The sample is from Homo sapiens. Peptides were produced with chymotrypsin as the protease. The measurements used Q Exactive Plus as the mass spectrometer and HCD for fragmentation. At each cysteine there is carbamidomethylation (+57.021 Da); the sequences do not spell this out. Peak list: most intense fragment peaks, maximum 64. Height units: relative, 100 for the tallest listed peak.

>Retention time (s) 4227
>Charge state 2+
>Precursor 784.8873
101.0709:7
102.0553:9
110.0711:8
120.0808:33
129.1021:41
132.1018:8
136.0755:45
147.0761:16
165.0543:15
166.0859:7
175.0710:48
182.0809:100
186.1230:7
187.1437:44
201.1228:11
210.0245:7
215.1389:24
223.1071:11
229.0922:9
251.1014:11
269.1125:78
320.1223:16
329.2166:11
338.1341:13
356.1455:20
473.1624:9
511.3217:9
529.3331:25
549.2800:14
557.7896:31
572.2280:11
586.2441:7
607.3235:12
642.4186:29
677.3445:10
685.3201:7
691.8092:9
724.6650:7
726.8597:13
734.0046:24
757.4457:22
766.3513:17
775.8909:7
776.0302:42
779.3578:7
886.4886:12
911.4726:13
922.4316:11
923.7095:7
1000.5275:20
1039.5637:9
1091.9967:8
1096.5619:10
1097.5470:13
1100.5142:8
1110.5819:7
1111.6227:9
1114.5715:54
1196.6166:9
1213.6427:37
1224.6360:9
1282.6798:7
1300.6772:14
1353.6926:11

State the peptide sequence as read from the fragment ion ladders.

The precursor at m/z 784.8873 with charge 2+ has a neutral mass of 1567.760 Da.

Beginning at water plus a proton (19.018), read the y ions from the C-terminus:
y1 182.0809: +163.0631 = Y
y2 269.1125: +87.0316 = S
y3 356.1455: +87.0330 = S
Between the last y ion and the whole peptide (MH+): 1212.62 = a stretch of undetermined residues

From the N-terminus, the b series, with one proton (1.007) as its origin:
b? 329.2166: +328.2093 = a stretch of undetermined residues
b? 529.3331: +200.1165 = a gap that could be L/I + S, or T + V
b? 642.4186: +113.0855 = L/I
b? 757.4457: +115.0271 = D
b? 886.4886: +129.0429 = E
b? 1000.5275: +114.0389 = N
b? 1114.5715: +114.0440 = N
b? 1213.6427: +99.0712 = V
b? 1300.6772: +87.0345 = S
From the last b ion to the whole peptide (MH+ - H2O): 250.08 = a gap that could be S + Y

Together the steps give <gap 328.2093><gap 200.1165>LDENNVSSY, with each open stretch written as its mass. Read L as L or I.

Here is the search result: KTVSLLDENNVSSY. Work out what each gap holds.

The gap of 328.2093 is KTV, calculated 328.211.
The gap of 200.1165 is SL, calculated 200.116.
Calculated mass 1567.773 Da; observed 1567.760 Da.

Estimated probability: 90%
Annotation: 182.0809 is y1+; 269.1125 is y2+; 1114.5715 is b10+; 175.0710 is internal-SS; 136.0755 is imm(Y); 1213.6427 is b11+; 557.7896 is b10++; 642.4186 is b6+; 529.3331 is b5+; 757.4457 is b7+; 356.1455 is y3+; 1000.5275 is b9+; 147.0761 is internal-SS-CO; 549.2800 is b10-NH3++; 1300.6772 is b12+; 338.1341 is y3-H2O+; 1097.5470 is b10-NH3+; 607.3235 is b11++; 886.4886 is b8+; 201.1228 is internal-TV; 251.1014 is y2-H2O+; 329.2166 is b3+; 1096.5619 is b10-H2O+; 473.1624 is internal-DENN; 102.0553 is imm(E); 511.3217 is b5-H2O+; 229.0922 is internal-NN; 1196.6166 is b11-NH3+; 775.8909 is precursor-H2O++
Probably co-isolated: TLENAKARLNQYF [z=2] - 166.0859 is y1+; 215.1389 is b2+; 911.4726 is y7+; 1039.5637 is y8+; 1111.6227 is b10+; 1353.6926 is y11+